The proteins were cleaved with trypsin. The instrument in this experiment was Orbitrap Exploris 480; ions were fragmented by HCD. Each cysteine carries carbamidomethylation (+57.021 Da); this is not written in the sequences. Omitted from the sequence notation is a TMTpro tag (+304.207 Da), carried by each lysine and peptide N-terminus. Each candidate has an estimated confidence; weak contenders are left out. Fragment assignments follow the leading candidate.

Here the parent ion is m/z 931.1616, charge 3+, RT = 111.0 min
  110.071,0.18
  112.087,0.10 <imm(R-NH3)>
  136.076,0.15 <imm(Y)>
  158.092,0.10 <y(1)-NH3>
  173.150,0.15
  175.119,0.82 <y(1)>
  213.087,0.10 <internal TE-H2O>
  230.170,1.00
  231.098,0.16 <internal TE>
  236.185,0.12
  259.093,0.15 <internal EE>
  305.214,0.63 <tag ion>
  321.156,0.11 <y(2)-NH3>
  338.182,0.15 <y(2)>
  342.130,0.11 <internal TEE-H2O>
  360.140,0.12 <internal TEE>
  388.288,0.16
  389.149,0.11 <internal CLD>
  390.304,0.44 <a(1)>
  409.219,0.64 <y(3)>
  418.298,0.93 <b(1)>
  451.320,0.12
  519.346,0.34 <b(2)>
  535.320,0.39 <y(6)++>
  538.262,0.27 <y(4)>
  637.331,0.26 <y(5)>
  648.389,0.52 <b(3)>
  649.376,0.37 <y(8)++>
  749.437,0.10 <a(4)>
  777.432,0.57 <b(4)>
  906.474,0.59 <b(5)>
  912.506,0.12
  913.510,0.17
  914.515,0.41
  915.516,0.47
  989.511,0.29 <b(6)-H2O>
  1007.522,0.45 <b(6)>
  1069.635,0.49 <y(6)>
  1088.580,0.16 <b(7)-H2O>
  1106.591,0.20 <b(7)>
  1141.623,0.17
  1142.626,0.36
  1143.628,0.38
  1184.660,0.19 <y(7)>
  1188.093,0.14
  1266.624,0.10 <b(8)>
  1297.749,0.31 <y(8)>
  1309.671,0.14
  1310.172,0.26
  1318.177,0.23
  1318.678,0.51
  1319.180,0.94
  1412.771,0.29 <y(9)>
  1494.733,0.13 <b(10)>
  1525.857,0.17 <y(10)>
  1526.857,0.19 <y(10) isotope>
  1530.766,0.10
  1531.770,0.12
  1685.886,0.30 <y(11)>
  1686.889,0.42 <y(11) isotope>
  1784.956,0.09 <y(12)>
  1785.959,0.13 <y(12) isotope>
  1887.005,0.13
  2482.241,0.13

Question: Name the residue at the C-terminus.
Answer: Arginine, symbol R.

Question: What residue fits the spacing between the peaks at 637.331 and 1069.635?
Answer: The two peaks differ by 432.304; this matches lysine (K) with a TMTpro tag, residue mass 432.302.

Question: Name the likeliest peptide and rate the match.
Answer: LTEEETVCLDLDKVEAYR, 0.99

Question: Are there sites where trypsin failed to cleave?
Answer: Missed cleavage count: 1; located after K13.

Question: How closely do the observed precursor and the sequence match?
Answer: Using the theoretical m/z of 931.1608, one obtains an error of +0.8 ppm.

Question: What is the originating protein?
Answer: Desmoplakin (DSP, P15924), residues 791 to 808.